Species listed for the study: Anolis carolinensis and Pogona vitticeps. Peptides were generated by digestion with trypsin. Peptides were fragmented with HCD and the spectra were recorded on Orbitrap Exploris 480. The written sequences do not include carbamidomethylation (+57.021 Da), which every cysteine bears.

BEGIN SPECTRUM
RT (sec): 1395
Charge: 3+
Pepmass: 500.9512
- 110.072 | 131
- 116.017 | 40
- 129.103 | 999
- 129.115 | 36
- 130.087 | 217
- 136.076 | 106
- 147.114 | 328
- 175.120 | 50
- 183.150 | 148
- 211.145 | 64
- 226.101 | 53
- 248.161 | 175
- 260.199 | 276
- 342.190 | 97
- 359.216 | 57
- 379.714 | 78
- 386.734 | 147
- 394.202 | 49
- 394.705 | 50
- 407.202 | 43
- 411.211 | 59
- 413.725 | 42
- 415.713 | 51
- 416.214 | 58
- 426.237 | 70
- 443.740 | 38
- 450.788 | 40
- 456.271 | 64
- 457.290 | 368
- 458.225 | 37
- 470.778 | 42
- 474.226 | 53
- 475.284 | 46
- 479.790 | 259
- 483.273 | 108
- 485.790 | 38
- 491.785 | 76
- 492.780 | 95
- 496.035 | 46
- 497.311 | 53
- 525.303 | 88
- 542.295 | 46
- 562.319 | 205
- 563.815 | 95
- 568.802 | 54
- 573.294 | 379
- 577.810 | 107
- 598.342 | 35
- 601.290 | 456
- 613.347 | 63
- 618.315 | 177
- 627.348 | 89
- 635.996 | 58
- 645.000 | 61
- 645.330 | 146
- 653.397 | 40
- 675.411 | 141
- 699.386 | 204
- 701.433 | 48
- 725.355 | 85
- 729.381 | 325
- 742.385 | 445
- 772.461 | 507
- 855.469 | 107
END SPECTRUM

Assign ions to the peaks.
147.114 y1
248.161 y2
475.284 y5
562.319 y6
675.411 y7
772.461 y8
386.734 y8(2+)
450.788 y9(2+)
342.190 b3
601.290 b5
729.381 b6
413.725 b7(2+)
542.295 b10(2+)
577.810 b11(2+)
627.348 b12(2+)
129.103 y1-H2O
130.087 y1-NH3
568.802 b11-H2O(2+)
129.115 a1
573.294 a5
426.237 PLSGA internal
525.303 PLSGAV internal

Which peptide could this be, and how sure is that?
RGQCVKPLSGAVTK
Certainty: almost certain

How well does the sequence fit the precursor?
m/z (calc) = 500.9487; error = +5.0 ppm.

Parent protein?
Fibrillin 1 (FBN1, A0A803TC88, Anolis carolinensis), residues 44 to 57 (other genes whose proteins hold it: 1).